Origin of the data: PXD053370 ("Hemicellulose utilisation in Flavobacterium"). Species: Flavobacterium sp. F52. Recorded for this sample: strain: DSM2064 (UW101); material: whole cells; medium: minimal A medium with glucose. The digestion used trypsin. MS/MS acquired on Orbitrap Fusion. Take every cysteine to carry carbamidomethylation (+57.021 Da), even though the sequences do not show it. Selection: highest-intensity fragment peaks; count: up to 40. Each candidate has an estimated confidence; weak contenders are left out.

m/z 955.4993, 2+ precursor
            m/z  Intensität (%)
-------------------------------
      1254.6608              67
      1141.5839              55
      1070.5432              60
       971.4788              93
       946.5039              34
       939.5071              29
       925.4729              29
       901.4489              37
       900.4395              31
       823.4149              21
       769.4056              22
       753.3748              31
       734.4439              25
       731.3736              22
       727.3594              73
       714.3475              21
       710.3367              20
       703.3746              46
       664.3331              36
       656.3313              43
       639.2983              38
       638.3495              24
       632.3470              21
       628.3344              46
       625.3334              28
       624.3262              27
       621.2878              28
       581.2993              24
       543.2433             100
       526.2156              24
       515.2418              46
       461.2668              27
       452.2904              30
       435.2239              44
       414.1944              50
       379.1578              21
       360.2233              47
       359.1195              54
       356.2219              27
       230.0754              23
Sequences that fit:
* LANDEILAVAFEYTVGGK	very strong, 99%
Molecular formula: C87H136N20O28
Calculated mass: 1908.9833 Da
Error: +0.4 ppm
Matched intensity: 60%
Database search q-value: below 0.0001
Annotation: 230.0754 is int(ND); 359.1195 is int(NDE); 360.2233 is y4; 414.1944 is b4; 461.2668 is y5; 515.2418 is a5; 526.2156 is b5-NH3; 543.2433 is b5; 624.3262 is y6; 639.2983 is b6-NH3; 656.3313 is b6; 753.3748 is y7; 769.4056 is b7; 823.4149 is b8-NH3; 900.4395 is y8; 939.5071 is b9; 946.5039 is prec-H2O++; 971.4788 is y9; 1070.5432 is y10; 1141.5839 is y11; 1254.6608 is y12